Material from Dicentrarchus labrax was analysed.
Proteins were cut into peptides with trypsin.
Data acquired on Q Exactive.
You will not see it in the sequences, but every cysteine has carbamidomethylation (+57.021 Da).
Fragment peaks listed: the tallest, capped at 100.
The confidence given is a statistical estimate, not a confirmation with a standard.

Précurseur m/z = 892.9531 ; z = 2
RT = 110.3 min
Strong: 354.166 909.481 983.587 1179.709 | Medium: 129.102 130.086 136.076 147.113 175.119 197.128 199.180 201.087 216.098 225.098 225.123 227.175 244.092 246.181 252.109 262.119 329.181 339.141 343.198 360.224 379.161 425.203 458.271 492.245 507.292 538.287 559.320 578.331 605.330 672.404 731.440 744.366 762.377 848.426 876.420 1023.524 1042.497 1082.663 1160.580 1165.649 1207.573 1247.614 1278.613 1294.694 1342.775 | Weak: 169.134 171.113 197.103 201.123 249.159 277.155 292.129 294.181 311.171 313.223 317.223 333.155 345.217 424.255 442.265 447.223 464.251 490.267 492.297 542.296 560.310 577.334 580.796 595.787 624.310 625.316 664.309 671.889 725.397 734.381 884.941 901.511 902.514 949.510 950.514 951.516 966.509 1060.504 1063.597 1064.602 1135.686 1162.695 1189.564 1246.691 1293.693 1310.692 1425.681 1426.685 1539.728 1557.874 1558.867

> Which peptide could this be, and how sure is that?
#1 (pyro)-QIEAISHNPSFAFNVK | 0.99

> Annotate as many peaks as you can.
- y1, 147.113
- y2, 246.181
- y3, 360.224
- y4, 507.292
- y5, 578.331
- y6, 725.397
- y8, 909.481
- y9, 1023.524
- y10, 1160.580
- y10 2+, 580.796
- y11, 1247.614
- y11 2+, 624.310
- b2, 225.123
- b3, 354.166
- b4, 425.203
- b5, 538.287
- b6, 625.316
- b7, 762.377
- b8, 876.420
- b10, 1060.504
- b11, 1207.573
- b12, 1278.613
- b13, 1425.681
- b14, 1539.728
- y1-H2O, 129.102
- y1-NH3, 130.086
- y3-NH3, 343.198
- y4-NH3, 490.267
- b7-H2O, 744.366
- b10-H2O, 1042.497
- b11-H2O, 1189.564
- a2, 197.128
- a7, 734.381
- a8, 848.426
- int(AFN), 333.155
- int(SHN), 339.141
- int(PSFAFN), 664.309
- b13 iso1, 1426.685
Another precursor seems to contribute: ILSQYPVPTIITPSVR/2 at m/z 892.52, with y1 175.119, b2 227.175, b4 442.265, y4 458.271, y5 559.320, b5 605.330, y6 672.404, y9 983.587, y11 1179.709, y12 1342.775